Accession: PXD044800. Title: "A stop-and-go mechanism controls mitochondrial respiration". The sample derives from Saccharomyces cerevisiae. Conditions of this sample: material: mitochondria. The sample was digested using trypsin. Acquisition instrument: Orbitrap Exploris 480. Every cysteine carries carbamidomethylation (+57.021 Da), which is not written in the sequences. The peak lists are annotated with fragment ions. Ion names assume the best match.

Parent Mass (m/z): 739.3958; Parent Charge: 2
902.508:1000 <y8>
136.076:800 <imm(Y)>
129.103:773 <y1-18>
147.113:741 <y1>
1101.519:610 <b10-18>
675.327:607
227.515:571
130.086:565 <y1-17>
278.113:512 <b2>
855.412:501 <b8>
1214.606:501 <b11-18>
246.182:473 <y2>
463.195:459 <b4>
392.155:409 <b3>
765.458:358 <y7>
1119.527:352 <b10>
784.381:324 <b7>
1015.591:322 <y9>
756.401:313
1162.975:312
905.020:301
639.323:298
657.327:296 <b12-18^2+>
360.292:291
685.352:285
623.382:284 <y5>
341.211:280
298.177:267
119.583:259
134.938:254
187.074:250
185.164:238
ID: YNNAIHAAYTIVK (0.99)
Modifications: none | Intensity explained: 67% | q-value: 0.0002 | From protein: Succinate/fumarate mitochondrial transporter (SFC1, P33303) | Position in protein: 155-167 | Neutral mass: 1476.777 Da